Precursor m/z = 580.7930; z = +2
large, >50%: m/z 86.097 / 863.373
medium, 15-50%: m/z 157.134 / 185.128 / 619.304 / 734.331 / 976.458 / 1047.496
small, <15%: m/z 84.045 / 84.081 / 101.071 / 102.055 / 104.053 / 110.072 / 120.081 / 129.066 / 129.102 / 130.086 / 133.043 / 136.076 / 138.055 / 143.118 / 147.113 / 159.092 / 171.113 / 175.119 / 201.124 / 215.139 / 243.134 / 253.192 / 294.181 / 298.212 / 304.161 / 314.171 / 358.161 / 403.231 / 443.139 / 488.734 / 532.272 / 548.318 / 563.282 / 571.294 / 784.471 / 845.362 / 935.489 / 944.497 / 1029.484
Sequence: IAIEDSEVER (confidence 0.99)
Molecular formula: C48H81N13O20
Error: -0.5 ppm
Intensity explained: 88%
Bond coverage: 9 of 9
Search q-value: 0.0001
Peak annotations: immonium E-H2O at 84.05, immonium L/I at 86.10, immonium E at 102.06, a2 at 157.13, y1 at 175.12, b2 at 185.13, int IE-CO at 215.14, int IE at 243.13, b3 at 298.21, y2 at 304.16, int AIE at 314.17, int IED at 358.16, y3 at 403.23, y8++ at 488.73, y4 at 532.27, y5 at 619.30, y6 at 734.33, y7-H2O at 845.36, y7 at 863.37, y8 at 976.46, y9-H2O at 1029.48, y9 at 1047.50

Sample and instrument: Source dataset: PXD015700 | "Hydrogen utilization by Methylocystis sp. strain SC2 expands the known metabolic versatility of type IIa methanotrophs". The material is from Methylocystis hydrogenophila. Enzyme: trypsin. Analysis was carried out on Q Exactive.